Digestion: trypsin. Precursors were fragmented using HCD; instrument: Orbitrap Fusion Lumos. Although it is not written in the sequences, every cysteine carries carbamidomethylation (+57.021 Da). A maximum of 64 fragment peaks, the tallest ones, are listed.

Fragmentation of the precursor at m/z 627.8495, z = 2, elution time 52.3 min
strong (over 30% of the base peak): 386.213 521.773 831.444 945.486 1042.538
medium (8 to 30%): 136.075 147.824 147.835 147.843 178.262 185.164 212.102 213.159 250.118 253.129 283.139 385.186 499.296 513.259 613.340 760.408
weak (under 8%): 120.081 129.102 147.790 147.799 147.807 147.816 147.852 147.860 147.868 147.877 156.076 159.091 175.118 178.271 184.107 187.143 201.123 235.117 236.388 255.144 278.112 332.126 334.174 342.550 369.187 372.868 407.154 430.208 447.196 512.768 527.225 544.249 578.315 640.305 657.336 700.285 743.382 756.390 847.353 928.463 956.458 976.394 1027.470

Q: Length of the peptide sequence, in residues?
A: Number of residues: 11.

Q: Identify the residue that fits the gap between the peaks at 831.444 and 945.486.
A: For a gap of 114.042, the match is asparagine (N), with residue mass 114.043.

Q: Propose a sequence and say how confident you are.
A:
- VLPNAFNIPNR, near certain

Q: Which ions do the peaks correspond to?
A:
| m/z | ion |
|---|---|
| 120.081 | immonium F |
| 175.118 | y1 |
| 184.107 | int. PN-CO |
| 185.164 | a2 |
| 212.102 | int. PN |
| 213.159 | b2 |
| 283.139 | int. PNA |
| 369.187 | y3-NH3 |
| 386.213 | y3 |
| 430.208 | int. PNAF |
| 447.196 | int. NAFN |
| 499.296 | y4 |
| 513.259 | y9-NH3++ |
| 521.773 | y9++ |
| 544.249 | int. PNAFN |
| 578.315 | y10++ |
| 613.340 | y5 |
| 657.336 | int. PNAFNI |
| 743.382 | y6-NH3 |
| 760.408 | y6 |
| 831.444 | y7 |
| 928.463 | y8-NH3 |
| 945.486 | y8 |
| 1042.538 | y9 |

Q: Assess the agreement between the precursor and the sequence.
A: The theoretical value, m/z 627.8513, yields a relative error of -2.9 ppm.

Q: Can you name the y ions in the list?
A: y1, y3, y4, y5, y6, y7, y8, y9 and y10.

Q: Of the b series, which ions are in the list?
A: b2.